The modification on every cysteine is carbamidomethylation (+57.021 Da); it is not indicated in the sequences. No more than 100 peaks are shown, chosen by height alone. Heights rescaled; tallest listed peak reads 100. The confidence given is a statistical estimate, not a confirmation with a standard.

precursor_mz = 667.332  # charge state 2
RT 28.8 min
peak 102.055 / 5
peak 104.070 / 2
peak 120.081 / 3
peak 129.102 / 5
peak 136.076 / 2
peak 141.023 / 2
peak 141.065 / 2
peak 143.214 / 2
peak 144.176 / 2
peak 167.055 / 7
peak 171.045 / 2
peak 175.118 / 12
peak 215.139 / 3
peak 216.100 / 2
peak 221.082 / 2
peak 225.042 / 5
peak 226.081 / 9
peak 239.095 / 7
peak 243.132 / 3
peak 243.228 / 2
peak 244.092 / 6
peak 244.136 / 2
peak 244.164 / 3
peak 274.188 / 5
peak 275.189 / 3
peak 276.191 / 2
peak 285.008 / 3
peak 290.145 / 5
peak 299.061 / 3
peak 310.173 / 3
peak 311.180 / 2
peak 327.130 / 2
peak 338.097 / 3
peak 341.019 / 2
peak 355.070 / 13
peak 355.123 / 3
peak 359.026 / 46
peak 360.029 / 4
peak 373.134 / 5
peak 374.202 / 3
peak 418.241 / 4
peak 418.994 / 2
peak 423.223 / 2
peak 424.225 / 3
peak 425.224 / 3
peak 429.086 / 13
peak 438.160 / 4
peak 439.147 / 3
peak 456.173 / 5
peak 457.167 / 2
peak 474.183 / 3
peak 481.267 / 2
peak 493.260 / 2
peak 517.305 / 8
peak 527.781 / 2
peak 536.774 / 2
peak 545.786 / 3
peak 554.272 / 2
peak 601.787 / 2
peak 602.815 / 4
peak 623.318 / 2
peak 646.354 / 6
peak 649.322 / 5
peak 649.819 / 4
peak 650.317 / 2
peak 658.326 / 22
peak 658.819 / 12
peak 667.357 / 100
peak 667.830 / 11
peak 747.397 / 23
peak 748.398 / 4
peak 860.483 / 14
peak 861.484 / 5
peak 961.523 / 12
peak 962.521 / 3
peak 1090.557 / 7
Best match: ENETLTEVKDR (99%)
Monoisotopic mass: 1332.6521 Da
Backbone bonds with an ion: 10 of 10
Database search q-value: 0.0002
Neutral mass: 1332.649 Da
Residues the ladder does not order: none
Interpreted peaks: 102.055 a1, 175.118 y1, 215.139 internal-TL, 216.100 a2, 226.081 b2-H2O, 244.092 b2, 290.145 y2, 355.123 b3-H2O, 373.134 b3, 374.202 y6^2+, 418.241 y3, 456.173 b4-H2O, 474.183 b4, 481.267 y8^2+, 517.305 y4, 536.774 y9-H2O^2+, 545.786 y9^2+, 602.815 y10^2+, 646.354 y5, 658.326 parent-H2O^2+, 658.819 parent-NH3^2+, 747.397 y6, 748.398 y6 isotope, 860.483 y7, 861.484 y7 isotope, 961.523 y8, 962.521 y8 isotope, 1090.557 y9

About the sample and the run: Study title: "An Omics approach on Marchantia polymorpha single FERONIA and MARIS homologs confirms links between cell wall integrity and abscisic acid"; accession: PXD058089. Organism of origin: Marchantia polymorpha. Recorded for this sample: run type: fraction series; material: thallus with rhizoids; pooled conditions: Tak-1, Tak-2, Mpfer-1, Mpmri-1; extract: strong cation exchange fractionation; fraction: SCX fraction 6. Peptides were generated by digestion with trypsin. Measured on Q Exactive Plus (HCD).